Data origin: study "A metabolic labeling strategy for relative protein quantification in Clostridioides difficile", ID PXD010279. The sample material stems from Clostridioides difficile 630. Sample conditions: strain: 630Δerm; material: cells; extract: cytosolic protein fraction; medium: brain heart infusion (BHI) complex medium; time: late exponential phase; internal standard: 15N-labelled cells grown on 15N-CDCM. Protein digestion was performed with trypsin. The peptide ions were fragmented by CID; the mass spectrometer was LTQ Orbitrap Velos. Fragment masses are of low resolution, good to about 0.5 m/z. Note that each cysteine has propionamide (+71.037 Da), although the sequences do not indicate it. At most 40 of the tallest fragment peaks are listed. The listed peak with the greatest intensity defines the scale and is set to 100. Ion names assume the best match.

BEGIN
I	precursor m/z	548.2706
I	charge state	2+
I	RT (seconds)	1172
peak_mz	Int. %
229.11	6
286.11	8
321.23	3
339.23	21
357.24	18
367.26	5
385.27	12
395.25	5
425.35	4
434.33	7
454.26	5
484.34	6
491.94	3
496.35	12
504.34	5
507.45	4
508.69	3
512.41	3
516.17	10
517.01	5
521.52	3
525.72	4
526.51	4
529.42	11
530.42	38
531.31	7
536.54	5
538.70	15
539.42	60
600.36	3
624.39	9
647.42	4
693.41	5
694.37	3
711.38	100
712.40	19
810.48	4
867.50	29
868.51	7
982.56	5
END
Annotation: 395.25 is y3 | 496.35 is y4 | 624.39 is y5 | 711.38 is y6 | 810.48 is y7 | 867.50 is y8 | 434.33 is y8++ | 982.56 is y9 | 491.94 is y9++ | 229.11 is b2 | 286.11 is b3 | 385.27 is b4 | 600.36 is b6 | 693.41 is y6-H2O | 367.26 is b4-H2O | 454.26 is b5-H2O | 357.24 is a4 | 539.42 is precursor-H2O++ | 712.40 is y6 iso1 | 868.51 is y8 iso1
Putative peptide: LDGVSQTTM(+15.99)K - very high
Chemical formula: C44H78N12O18S | Share of listed intensity explained: 67% | Backbone bonds with an ion: 7 of 9 | Source protein: Hydrolase (CD630_14360, Q18BV8) | Order not shown by the fragments: T8-K10